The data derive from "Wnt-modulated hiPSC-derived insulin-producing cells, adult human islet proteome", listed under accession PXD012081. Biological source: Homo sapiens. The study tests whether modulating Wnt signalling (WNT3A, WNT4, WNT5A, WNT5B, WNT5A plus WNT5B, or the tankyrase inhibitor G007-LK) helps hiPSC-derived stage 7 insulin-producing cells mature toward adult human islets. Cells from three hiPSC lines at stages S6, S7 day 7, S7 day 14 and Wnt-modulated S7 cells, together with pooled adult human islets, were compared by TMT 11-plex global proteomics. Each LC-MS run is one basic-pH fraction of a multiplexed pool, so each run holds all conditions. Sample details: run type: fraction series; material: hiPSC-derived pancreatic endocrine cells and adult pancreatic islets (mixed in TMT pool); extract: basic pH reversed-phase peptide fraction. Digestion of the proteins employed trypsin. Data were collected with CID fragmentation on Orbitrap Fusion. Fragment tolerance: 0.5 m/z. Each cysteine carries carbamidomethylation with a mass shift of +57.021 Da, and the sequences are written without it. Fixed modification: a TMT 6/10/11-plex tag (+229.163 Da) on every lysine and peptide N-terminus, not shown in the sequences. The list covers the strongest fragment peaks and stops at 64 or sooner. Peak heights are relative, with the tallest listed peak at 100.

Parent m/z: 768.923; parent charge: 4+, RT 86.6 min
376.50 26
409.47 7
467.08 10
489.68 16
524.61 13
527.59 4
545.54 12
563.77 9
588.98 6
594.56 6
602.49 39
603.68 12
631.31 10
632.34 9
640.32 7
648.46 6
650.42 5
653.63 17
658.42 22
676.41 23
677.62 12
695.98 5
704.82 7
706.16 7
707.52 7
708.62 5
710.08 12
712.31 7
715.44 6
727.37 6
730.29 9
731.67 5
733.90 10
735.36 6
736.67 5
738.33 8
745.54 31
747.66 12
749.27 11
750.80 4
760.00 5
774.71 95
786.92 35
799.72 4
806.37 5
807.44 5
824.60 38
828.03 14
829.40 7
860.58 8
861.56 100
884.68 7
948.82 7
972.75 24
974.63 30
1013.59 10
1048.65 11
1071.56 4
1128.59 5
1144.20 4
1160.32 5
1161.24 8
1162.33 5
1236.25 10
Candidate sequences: {"KDDDDEEIGGPKEELIPEK": "99%"}
Mods: only the fixed ones; Elemental formula: C123[13C]16H226N26[15N]4O46; Calculated mass: 3071.6686 Da; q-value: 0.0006; Protein: N-alpha-acetyltransferase 15, NatA auxiliary subunit (NAA15, Q9BXJ9); Residues: 628-646; Protein's organism: Homo sapiens; Precursor neutral mass: 3071.663 Da; Order not fixed by the main ion series: K1-D3, G10-E14, P17-E18
Peak assignments: y3 = 602.49, b16+++ = 824.60, b15+++ = 786.92, y1 = 376.50, y14+++ = 676.41, b7++ = 653.63, y11++ = 828.03, b5++ = 524.61, b8++ = 710.08, y3 isotope = 603.68, b14+++ = 749.27, y14++ = 1013.59, b4++ = 467.08, b16++ = 1236.25, b9++ = 738.33, b3++ = 409.47, y12++ = 884.68, y4 = 715.44, b6++ = 588.98, y16++ = 1128.59